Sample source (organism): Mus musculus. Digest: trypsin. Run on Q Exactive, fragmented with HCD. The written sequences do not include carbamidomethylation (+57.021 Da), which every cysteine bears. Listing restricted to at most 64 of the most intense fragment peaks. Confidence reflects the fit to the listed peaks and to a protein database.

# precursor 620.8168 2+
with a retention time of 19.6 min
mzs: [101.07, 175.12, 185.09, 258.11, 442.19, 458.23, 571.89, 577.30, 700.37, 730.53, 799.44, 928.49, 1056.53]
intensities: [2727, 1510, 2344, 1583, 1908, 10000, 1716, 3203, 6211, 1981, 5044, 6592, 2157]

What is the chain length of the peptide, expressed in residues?
10 residues long.

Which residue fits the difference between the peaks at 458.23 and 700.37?
The two peaks differ by 242.14; this matches lysine (K) with a diglycine remnant of ubiquitin, residue mass 242.14.

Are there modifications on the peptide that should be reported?
Yes, a diglycine remnant of ubiquitin on K6.

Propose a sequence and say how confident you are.
SPQEVK(gg)PGER
Chance of being right: 0.99

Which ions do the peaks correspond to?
[(101.07, "imm. Q"), (175.12, "y1"), (185.09, "b2"), (258.11, "QE internal"), (442.19, "b4"), (458.23, "y4"), (577.30, "y9^2"), (700.37, "y5"), (799.44, "y6"), (928.49, "y7"), (1056.53, "y8")]

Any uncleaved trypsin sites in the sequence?
No, none.